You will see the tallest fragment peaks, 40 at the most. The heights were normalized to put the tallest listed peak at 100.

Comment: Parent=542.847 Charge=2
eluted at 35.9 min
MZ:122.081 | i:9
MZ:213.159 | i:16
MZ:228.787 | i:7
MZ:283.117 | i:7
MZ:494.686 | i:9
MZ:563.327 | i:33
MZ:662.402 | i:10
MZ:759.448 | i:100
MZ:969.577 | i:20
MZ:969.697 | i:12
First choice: VLLPVFAIGR (highly likely, 90%)
Monoisotopic mass: 1083.6805 Da
Share of listed intensity explained: 71%
Bond coverage: 4 of 9
From protein: Cleavage and polyadenylation specificity factor, 73 kDa subunit (SS50377_14266, V6LM22)
Protein positions: 248-257
Species: Spironucleus salmonicida
Precursor neutral mass: 1083.679 Da
Residues whose order the peaks leave open: V1-L2, F6-R10
Assignments:
MZ:122.081 | i:9 | label:?
MZ:213.159 | i:16 | label:b2
MZ:228.787 | i:7 | label:?
MZ:283.117 | i:7 | label:?
MZ:494.686 | i:9 | label:?
MZ:563.327 | i:33 | label:y5
MZ:662.402 | i:10 | label:y6
MZ:759.448 | i:100 | label:y7
MZ:969.577 | i:20 | label:?
MZ:969.697 | i:12 | label:?

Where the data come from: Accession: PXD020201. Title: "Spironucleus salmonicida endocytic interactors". Source species: Spironucleus salmonicida. Sample details: extract: native anti-HA co-immunoprecipitation eluate. enzyme=trypsin. The experiment used Orbitrap Fusion Lumos as its mass spectrometer.